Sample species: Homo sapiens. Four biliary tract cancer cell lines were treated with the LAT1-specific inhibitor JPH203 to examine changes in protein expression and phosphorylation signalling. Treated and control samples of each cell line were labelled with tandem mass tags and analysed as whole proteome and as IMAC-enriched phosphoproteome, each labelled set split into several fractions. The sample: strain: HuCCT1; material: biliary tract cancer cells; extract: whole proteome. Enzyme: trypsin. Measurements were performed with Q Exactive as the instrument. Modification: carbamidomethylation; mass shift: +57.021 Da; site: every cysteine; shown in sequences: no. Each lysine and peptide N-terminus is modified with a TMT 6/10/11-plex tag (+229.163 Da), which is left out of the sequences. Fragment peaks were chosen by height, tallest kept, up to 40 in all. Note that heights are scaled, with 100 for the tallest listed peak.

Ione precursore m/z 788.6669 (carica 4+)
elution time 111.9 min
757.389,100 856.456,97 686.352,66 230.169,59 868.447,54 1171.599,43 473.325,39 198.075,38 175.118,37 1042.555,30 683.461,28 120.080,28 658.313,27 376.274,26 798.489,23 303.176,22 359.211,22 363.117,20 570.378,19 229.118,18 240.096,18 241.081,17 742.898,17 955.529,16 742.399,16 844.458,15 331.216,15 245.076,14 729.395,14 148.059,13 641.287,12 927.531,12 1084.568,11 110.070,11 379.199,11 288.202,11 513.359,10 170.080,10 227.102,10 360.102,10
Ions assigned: 757.389 (b5) | 856.456 (b6) | 686.352 (b4) | 230.169 (cleaved tag) | 868.447 (y7) | 175.118 (y1) | 658.313 (y5) | 303.176 (y2) | 359.211 (b1) | 229.118 (int(VE)) | 742.898 (y10²⁺ isotope) | 955.529 (b7) | 742.399 (y10²⁺) | 331.216 (a1) | 729.395 (a5) | 641.287 (y5-NH3) | 927.531 (a7) | 1084.568 (b8) | 227.102 (int(EP))
Shortlist:
  EPTQ(+0.98)AVVEEQVLDKEEPLPEEQR 95%
Formula: C131[13C]8H225N31[15N]2O49; Monoisotopic mass: 3150.6338 Da; Mass error: +1.5 ppm; Source protein: Band 4.1-like protein 2 (EPB41L2, O43491); Taxon: Homo sapiens; Observed mass: 3150.638 Da